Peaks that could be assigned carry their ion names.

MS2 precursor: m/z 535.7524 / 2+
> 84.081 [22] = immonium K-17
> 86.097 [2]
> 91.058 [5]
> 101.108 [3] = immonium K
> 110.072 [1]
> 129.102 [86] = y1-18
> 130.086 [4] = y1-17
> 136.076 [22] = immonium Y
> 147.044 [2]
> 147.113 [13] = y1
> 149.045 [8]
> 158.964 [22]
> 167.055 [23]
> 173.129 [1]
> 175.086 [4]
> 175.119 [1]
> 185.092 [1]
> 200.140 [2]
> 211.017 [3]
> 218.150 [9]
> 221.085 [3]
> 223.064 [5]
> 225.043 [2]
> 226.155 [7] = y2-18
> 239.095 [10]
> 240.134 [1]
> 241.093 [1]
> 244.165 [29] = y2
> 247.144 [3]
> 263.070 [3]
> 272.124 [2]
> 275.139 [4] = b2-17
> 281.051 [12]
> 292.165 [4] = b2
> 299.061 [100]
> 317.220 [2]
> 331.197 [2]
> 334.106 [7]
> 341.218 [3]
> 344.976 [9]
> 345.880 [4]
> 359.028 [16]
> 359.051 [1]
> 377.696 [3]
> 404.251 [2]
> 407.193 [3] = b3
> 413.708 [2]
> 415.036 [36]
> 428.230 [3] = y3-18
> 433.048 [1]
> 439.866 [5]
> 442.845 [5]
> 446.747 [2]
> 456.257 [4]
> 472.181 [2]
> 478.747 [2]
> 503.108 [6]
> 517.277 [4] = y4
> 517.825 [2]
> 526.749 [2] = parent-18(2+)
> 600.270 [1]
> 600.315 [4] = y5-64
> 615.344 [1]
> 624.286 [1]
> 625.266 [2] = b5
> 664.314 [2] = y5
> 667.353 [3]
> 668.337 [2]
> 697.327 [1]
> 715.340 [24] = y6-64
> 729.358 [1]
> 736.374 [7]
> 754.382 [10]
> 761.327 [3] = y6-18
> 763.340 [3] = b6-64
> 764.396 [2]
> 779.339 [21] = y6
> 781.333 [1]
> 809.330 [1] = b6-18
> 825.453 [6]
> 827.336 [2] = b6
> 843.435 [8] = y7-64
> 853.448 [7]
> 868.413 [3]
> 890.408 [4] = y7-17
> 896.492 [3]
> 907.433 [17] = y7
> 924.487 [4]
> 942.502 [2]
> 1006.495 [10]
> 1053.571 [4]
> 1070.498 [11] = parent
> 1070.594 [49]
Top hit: YKDM(ox)AW(ox)PK
Reliability: good
Elemental formula: C49H71N11O14S; Precursor error: -0.0 ppm; Explained intensity: 40%

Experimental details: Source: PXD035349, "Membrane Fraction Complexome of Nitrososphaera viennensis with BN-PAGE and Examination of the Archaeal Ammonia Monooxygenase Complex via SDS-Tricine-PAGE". The sample was sourced from Nitrososphaera viennensis EN76. Recorded for this sample: strain: EN76; material: membrane fraction; medium: freshwater medium with ammonium chloride and pyruvate; setting: continuous bioreactor culture; extract: n-dodecyl-beta-D-maltoside solubilised membrane proteins, gel bands. Enzymatic digestion was performed using trypsin. Source instrument: Q Exactive HF. Fragment peaks have been charge-reduced to 1+ wherever their charge could be determined.